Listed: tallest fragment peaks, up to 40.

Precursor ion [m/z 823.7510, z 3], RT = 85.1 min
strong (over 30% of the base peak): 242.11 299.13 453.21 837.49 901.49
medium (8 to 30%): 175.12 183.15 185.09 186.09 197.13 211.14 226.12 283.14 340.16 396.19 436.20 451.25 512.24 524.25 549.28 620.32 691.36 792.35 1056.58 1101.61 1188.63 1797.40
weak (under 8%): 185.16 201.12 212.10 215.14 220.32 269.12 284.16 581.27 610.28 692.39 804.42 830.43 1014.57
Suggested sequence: (ac)-AAGGPGAGSAAPVSSTSSLPLAALNM(ox)R (very strong)
Calculated monoisotopic mass: 2468.2329 Da
Mass error: -0.7 ppm
Matched intensity: 87%
Cleavages seen: 17 of 26
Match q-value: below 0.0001
Protein: Myeloid differentiation primary response protein MyD88 (MYD88, Q99836)
Protein's organism: Homo sapiens
Residues whose order the peaks leave open: A1-A2, S9-A11, P12-T16, P20-L21, N25-M26
Fragment annotation: y1 at 175.12, internal LP-CO at 183.15, b2 at 185.09, internal AGG at 186.09, internal PV at 197.13, internal SL at 201.12, internal LP at 211.14, internal GGP at 212.10, internal PGA at 226.12, b3 at 242.11, internal GGPG at 269.12, internal AGGP at 283.14, internal PVS at 284.16, b4 at 299.13, b5 at 396.19, y3 at 436.20, y8++ at 451.25, b6 at 453.21, b7 at 524.25, y4 at 549.28, b8 at 581.27, y5 at 620.32, y6 at 691.36, b11-H2O at 792.35, y16++ at 830.43, y8-CH4SO at 837.49, y8 at 901.49, y9 at 1014.57, y10 at 1101.61, y11 at 1188.63

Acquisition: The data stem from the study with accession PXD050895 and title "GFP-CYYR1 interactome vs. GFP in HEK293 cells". Sample organism: Homo sapiens. Sample conditions: strain: HEK293; material: cell lysate; extract: GFP-Trap affinity pull-down. Proteins were digested with trypsin. The spectra come from Q Exactive HF-X, and fragmentation was by HCD.